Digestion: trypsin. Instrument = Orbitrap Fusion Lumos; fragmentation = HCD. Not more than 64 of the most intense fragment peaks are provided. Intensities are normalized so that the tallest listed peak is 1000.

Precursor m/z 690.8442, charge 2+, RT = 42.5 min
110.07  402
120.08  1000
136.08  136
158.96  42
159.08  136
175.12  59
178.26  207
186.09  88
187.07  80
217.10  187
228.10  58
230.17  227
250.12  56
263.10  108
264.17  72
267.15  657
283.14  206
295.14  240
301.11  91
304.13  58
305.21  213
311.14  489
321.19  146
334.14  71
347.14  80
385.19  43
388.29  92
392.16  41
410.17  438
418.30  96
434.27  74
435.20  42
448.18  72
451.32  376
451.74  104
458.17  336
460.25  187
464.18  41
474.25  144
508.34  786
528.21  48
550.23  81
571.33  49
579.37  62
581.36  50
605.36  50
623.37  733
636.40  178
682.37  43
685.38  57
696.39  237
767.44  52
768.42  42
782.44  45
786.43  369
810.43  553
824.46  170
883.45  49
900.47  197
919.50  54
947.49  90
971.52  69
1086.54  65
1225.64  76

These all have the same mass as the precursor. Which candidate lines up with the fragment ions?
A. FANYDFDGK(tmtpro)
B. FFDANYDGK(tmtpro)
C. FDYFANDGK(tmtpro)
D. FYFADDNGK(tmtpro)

B, namely FFDANYDGK(tmtpro).

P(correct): 0.99
Fragment annotation: imm. F = 120.08 | imm. Y = 136.08 | DA-28 internal = 159.08 | AN internal = 186.09 | DA internal = 187.07 | FD internal = 263.10 | a2 = 267.15 | b2 = 295.14 | DAN internal = 301.11 | whole tag = 305.21 | FDA internal = 334.14 | b3-18 = 392.16 | b3 = 410.17 | FDAN internal = 448.18 | y1 = 451.32 | DANY internal = 464.18 | y2 = 508.34 | y3-18 = 605.36 | y3 = 623.37 | y4-18 = 768.42 | y4 = 786.43 | y5-17 = 883.45 | y5 = 900.47 | y6 = 971.52 | y7 = 1086.54